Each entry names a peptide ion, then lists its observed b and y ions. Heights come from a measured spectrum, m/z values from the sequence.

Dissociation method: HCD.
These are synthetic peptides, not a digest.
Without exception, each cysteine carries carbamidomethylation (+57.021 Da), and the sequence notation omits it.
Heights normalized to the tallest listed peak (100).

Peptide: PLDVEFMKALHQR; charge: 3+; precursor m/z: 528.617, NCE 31
175.119 9 y1
211.144 16 b2
220.622 2 y3++
277.164 2 y4++
303.178 8 y2
312.682 4 y5++
326.171 16 b3
376.730 7 y6++
425.239 4 b4
440.236 18 y3
442.250 6 y7++
515.784 15 y8++
553.320 18 y4
554.282 5 b5
580.306 19 y9++
624.358 34 y5
629.840 25 y10++
687.353 100 y11++
701.350 7 b6
743.895 65 y12++
752.453 17 y6
832.391 2 b7
883.493 10 y7
960.486 1 b8
1030.562 6 y8
1159.604 3 y9

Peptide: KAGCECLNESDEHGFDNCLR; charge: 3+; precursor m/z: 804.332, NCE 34
175.119 26 y1
200.139 8 b2
257.161 2 b3
288.203 5 y2
417.191 2 b4
448.234 5 y3
509.730 29 y8++
531.721 4 b9++
546.234 5 b5
562.277 46 y4
574.251 5 y9++
631.765 3 y10++
675.281 7 y11++
677.304 17 y5
706.265 5 b6
739.802 3 y12++
765.801 2 b13++
794.312 3 b14++
796.823 6 y13++
819.349 10 b7
824.372 22 y6
853.365 5 y14++
881.393 100 y7
925.359 4 b16++
933.392 11 b8
997.902 2 y16++
1018.452 22 y8
1062.434 4 b9
1106.428 5 y18++
1141.947 5 y19++
1147.495 10 y9
1262.522 5 y10
1264.493 9 b11
1349.554 7 y11
1393.536 7 b12

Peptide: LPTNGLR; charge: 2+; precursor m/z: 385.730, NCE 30
175.119 12 y1
211.144 6 b2
288.203 2 y2
329.188 100 y6++
345.224 9 y3
459.267 41 y4
483.256 1 b5
560.315 93 y5
657.368 57 y6

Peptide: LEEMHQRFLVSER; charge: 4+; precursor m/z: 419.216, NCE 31
175.119 51 y1
243.134 10 b2
304.162 5 y2
391.216 46 y9+++
434.896 17 y10+++
453.761 29 y7++
462.721 11 b7++
490.262 41 y4
517.791 100 y8++
520.924 17 y12+++
536.256 11 b8++
586.320 96 y9++
592.798 4 b9++
603.346 14 y5
651.840 67 y10++
716.362 19 y11++
750.414 11 y6